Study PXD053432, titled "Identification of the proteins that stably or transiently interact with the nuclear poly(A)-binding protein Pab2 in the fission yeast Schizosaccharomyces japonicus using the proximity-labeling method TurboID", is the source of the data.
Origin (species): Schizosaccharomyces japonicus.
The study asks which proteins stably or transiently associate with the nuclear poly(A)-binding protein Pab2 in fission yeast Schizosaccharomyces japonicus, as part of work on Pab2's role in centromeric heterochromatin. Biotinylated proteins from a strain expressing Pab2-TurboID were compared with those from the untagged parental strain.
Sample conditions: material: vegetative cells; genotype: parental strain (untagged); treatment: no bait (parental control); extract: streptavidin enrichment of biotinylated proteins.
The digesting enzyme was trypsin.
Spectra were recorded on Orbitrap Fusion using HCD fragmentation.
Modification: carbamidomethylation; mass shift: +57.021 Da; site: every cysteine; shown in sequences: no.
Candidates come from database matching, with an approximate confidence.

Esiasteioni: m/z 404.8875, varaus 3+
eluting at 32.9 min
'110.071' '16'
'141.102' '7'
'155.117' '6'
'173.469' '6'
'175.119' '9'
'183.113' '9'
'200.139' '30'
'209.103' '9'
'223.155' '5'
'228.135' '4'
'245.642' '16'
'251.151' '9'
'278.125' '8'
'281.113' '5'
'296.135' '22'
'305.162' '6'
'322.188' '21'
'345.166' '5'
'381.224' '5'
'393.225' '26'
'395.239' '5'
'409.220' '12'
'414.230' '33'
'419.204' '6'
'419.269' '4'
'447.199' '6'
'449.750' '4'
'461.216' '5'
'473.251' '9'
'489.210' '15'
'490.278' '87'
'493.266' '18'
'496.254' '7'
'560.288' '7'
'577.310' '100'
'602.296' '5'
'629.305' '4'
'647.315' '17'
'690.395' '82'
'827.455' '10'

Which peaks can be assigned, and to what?
- 577.31: y5
- 490.28: y4
- 690.40: y6
- 414.23: y7++
- 200.14: a2
- 393.23: y3
- 296.14: int SAH
- 322.19: y2
- 493.27: y9++
- 110.07: imm. H
- 245.64: y4++
- 409.22: int LSAH
- 827.46: y7
- 209.10: int AH
- 251.15: int HL
- 473.25: y4-NH3
- 175.12: y1
- 278.13: int SAH-H2O
- 560.29: y5-NH3
- 305.16: y2-NH3
- 223.16: int HL-CO
- 449.75: y8++
- 228.14: b2

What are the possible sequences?
NLSAHLSPAFR, 0.99

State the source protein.
40S ribosomal protein S11 (rps11b, B6JUX0), residues 104 to 114; it is shared, with other genes numbering 1.

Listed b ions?
b2.